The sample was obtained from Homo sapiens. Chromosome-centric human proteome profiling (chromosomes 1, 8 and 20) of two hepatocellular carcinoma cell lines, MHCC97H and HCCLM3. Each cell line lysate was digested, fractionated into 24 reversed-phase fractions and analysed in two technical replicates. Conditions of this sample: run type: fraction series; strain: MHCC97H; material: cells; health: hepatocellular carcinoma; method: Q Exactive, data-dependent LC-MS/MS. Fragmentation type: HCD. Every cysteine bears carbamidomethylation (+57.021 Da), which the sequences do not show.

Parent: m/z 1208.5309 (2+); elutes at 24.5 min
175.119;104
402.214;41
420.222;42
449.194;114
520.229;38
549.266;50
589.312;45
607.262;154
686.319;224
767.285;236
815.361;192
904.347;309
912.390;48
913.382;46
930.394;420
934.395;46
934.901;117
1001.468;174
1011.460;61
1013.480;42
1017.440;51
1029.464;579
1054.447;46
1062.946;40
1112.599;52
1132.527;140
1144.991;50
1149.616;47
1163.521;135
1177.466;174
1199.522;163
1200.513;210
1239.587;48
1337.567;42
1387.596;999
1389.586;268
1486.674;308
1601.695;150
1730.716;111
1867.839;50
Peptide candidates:
1) KYQEHEDVPICIHCSAGCGR (prob. 99%)
Modifications: only the fixed ones
Monoisotopic mass: 2415.0518 Da
From protein: Tyrosine-protein phosphatase non-receptor type 12 (PTPN12, Q05209)
Residues: 218-237
Order taken from the database: K1-Y2, P9-I10, G17-G19
Fragment assignments: 1387.60 is y12 | 1029.46 is b8 | 930.39 is b7 | 904.35 is y8 | 1486.67 is y13 | 767.29 is y7 | 686.32 is b5 | 815.36 is b6 | 1001.47 is a8 | 1177.47 is y10 | 1199.52 is parent-H2O^2 | 607.26 is y6 | 1601.70 is y14 | 449.19 is y4 | 1730.72 is y15 | 175.12 is y1 | 1011.46 is b8-H2O | 1017.44 is y9 | 549.27 is b4 | 912.39 is b7-H2O | 1239.59 is b10 | 1054.45 is y18-NH3^2 | 913.38 is b7-NH3 | 934.40 is y16^2 | 420.22 is b3 | 402.21 is b3-H2O | 1062.95 is y18^2 | 520.23 is y5